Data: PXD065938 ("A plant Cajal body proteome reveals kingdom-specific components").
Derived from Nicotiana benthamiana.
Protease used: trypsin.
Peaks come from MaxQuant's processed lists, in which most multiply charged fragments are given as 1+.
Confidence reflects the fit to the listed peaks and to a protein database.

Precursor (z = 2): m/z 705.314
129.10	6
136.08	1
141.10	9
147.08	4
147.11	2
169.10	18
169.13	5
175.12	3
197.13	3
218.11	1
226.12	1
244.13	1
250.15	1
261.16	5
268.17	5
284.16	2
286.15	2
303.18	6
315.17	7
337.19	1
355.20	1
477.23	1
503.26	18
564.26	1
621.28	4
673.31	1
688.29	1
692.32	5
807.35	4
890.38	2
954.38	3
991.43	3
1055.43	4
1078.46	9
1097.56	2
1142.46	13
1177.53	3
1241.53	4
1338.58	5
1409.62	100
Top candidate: APVSTM[Oxidation]DAGSSENK, almost certain
Formula: C55H92N16O25S
Calculated monoisotopic mass: 1408.6140 Da
Share of listed intensity explained: 80%
Bonds covered: 12 of 13
Source protein: WW domain-binding protein 4 (LOC107788750, A0A1S3ZNU7)
Residues: 171-184
Order not shown by the fragments: S11-E12
Fragment annotation:
m/z 129.10: y_1-18
m/z 141.10: a_2
m/z 147.11: y_1
m/z 169.10: b_2
m/z 244.13: y_2-17
m/z 250.15: b_3-18
m/z 261.16: y_2
m/z 268.17: b_3
m/z 284.16: int. PVS
m/z 337.19: b_4-18
m/z 355.20: b_4
m/z 477.23: y_4
m/z 564.26: y_5
m/z 621.28: y_6
m/z 673.31: precursor-64^2
m/z 692.32: y_7
m/z 807.35: y_8
m/z 890.38: y_9-64
m/z 954.38: y_9
m/z 991.43: y_10-64
m/z 1055.43: y_10
m/z 1078.46: y_11-64
m/z 1142.46: y_11
m/z 1177.53: y_12-64
m/z 1241.53: y_12
m/z 1338.58: y_13
m/z 1409.62: precursor